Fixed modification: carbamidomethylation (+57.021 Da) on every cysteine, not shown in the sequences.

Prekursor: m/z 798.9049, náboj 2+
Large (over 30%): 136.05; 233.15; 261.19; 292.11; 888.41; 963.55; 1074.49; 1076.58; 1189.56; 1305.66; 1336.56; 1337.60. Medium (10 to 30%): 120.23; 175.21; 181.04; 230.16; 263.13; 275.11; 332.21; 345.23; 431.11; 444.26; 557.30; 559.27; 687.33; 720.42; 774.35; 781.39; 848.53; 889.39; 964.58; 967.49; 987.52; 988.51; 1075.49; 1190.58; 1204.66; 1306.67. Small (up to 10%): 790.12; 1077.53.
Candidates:
  FLFDSVNSQDVGLR [99%]
Modified residues: none | Elemental formula: C71H109N19O23 | Calculated mass: 1595.7944 Da | Bonds covered: 11 of 13 | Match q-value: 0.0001 | Protein's organism: Danio rerio | Precursor neutral mass: 1595.795 Da | Stretches of unproven order: F1-L2, G12-L13
What each peak is:
175.21 → y1+
233.15 → a2+
261.19 → b2+
345.23 → y3+
444.26 → y4+
559.27 → y5+
687.33 → y6+
774.35 → y7+
790.12 → prec-H2O++
888.41 → y8+
889.39 → y8+ iso1
987.52 → y9+
988.51 → y9+ iso1
1074.49 → y10+
1075.49 → y10+ iso1
1189.56 → y11+
1190.58 → y11+ iso1
1336.56 → y12+
1337.60 → y12+ iso1

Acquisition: In terms of species, the sample is from Danio rerio. Conditions of this sample: material: extracellular vesicles. Protease: trypsin. Instrument: LTQ Orbitrap; fragmentation: HCD. Low-resolution MS/MS; allow 0.5 m/z on fragment masses.